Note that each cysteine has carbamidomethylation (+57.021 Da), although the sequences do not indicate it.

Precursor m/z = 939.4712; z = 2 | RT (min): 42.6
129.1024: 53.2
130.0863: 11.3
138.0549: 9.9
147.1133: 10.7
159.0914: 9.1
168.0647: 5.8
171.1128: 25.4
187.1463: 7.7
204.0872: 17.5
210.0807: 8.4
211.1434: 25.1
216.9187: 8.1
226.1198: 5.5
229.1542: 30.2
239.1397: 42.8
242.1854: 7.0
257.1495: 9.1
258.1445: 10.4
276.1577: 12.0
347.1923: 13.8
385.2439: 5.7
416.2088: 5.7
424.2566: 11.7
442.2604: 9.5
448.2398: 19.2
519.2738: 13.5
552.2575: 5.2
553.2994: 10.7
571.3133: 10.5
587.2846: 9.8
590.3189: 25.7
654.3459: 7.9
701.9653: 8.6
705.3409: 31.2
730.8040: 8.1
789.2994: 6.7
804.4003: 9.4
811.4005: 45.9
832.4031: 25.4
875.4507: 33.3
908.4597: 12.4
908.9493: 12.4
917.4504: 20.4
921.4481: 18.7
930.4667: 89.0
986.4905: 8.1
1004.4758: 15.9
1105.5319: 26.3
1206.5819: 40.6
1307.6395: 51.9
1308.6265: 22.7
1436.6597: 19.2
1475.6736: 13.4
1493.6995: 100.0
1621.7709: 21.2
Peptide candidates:
  [Acetyl]-TLKGETTTEAVDAATAEK, 90%
Modified residues: acetylation on the N-terminus
Formula: C78H132N20O33
Mass error: +0.7 ppm
Cleavages seen: 16 of 17
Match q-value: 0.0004
From protein: Immunoglobulin G-binding protein G (spg, P06654)
Protein positions: 237-254
Species: Streptococcus sp.
Observed mass: 1876.928 Da
Ion assignments:
129.1024: 53.2 = y1-H2O
130.0863: 11.3 = y1-NH3
138.0549: 9.9 = n/a
147.1133: 10.7 = y1
159.0914: 9.1 = n/a
168.0647: 5.8 = n/a
171.1128: 25.4 = int. AV
187.1463: 7.7 = n/a
204.0872: 17.5 = n/a
210.0807: 8.4 = n/a
211.1434: 25.1 = n/a
216.9187: 8.1 = n/a
226.1198: 5.5 = n/a
229.1542: 30.2 = a2
239.1397: 42.8 = b2-H2O
242.1854: 7.0 = int. LK
257.1495: 9.1 = b2
258.1445: 10.4 = y2-H2O
276.1577: 12.0 = y2
347.1923: 13.8 = y3
385.2439: 5.7 = b3
416.2088: 5.7 = n/a
424.2566: 11.7 = b4-H2O
442.2604: 9.5 = b4
448.2398: 19.2 = y4
519.2738: 13.5 = y5
552.2575: 5.2 = n/a
553.2994: 10.7 = b5-H2O
571.3133: 10.5 = b5
587.2846: 9.8 = n/a
590.3189: 25.7 = y6
654.3459: 7.9 = b6-H2O
701.9653: 8.6 = n/a
705.3409: 31.2 = y7
730.8040: 8.1 = n/a
789.2994: 6.7 = n/a
804.4003: 9.4 = y8
811.4005: 45.9 = y16^2+
832.4031: 25.4 = n/a
875.4507: 33.3 = y9
908.4597: 12.4 = n/a
908.9493: 12.4 = n/a
917.4504: 20.4 = n/a
921.4481: 18.7 = n/a
930.4667: 89.0 = parent-H2O^2+
986.4905: 8.1 = y10-H2O
1004.4758: 15.9 = y10
1105.5319: 26.3 = y11
1206.5819: 40.6 = y12
1307.6395: 51.9 = y13
1308.6265: 22.7 = n/a
1436.6597: 19.2 = y14
1475.6736: 13.4 = y15-H2O
1493.6995: 100.0 = y15
1621.7709: 21.2 = y16

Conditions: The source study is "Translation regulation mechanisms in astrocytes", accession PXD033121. The specimen is from Mus musculus. Enzyme used for proteolysis: trypsin. Note that the data were acquired on Q Exactive HF with HCD fragmentation.